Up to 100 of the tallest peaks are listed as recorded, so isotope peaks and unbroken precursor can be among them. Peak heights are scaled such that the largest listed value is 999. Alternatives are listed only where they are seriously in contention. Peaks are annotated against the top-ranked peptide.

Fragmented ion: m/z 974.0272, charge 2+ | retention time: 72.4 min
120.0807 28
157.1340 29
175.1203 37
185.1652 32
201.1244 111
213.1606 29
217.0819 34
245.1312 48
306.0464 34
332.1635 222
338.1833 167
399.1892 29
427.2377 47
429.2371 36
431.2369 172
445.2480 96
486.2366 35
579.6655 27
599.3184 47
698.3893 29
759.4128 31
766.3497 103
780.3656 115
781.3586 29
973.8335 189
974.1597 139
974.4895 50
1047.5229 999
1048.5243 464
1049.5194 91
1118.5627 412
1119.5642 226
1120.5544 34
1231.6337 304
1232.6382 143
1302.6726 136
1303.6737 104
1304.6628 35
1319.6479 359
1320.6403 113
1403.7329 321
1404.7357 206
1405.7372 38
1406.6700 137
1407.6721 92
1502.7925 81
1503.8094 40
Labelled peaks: 175.12: y1, 185.17: internal-LV-CO, 201.12: b2, 213.16: internal-LV, 245.13: internal-LM, 332.16: b3, 427.24: b4-H2O, 431.24: y4, 445.25: b4, 698.39: b7-H2O, 766.35: y7, 1047.52: y10, 1048.52: y10 iso1, 1049.52: y10 iso2, 1118.56: y11, 1119.56: y11 iso1, 1231.63: y12, 1232.64: y12 iso1, 1302.67: y13, 1303.67: y13 iso1, 1403.73: y14, 1404.74: y14 iso1, 1405.74: y14 iso2, 1502.79: y15
Proposed sequence: SLMLVTALAPAIGYDNAAR (prob. 99%)
Chemical formula: C86H143N23O26S
Backbone bonds with an ion: 11 of 18
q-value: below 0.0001
Protein's organism: Brucella abortus
Residues whose order the peaks leave open: S1-L2, P10-I12, G13-D15, N16-A18

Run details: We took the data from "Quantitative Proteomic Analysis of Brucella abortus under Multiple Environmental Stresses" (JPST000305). Organism: Brucella abortus. The sample: strain: 104-M; material: cells. The enzyme used for digestion was trypsin. Instrument used: Q Exactive.